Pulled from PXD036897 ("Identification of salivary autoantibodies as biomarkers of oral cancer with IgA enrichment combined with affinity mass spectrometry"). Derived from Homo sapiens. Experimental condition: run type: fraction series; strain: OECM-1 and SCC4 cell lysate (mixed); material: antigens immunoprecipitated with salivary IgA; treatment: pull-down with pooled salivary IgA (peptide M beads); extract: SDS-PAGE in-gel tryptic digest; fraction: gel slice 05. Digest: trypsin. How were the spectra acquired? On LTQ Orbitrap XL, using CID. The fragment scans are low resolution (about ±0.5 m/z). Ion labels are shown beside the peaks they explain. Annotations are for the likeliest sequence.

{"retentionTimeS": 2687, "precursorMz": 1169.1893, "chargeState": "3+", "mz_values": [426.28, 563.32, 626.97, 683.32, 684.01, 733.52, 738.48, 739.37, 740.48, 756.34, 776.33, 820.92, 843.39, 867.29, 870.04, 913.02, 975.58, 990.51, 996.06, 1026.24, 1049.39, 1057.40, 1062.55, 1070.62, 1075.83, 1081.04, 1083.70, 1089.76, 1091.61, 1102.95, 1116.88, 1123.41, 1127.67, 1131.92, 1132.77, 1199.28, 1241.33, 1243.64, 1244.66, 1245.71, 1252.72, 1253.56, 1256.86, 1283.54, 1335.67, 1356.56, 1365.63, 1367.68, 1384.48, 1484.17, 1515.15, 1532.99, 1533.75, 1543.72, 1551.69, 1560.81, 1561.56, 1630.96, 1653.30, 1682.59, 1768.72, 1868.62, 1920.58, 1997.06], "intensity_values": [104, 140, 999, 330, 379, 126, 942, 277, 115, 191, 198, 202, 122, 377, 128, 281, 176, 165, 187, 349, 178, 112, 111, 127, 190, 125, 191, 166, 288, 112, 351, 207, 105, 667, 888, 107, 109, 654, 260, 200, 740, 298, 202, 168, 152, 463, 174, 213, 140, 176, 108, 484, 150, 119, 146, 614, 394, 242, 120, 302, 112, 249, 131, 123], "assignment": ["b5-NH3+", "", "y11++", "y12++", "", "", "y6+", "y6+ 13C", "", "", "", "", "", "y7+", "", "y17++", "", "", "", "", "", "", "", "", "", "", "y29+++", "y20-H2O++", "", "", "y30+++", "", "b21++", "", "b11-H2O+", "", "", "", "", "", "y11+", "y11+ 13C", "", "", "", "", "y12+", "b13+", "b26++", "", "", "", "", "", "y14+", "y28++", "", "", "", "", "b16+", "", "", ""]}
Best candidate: SAVQGPPERDLC[Carbamidomethyl]GC[Trioxidation]YSVSSVLPGC[Carbamidomethyl]AEPWNHGK - 35%
Precursor neutral mass: 3504.546 Da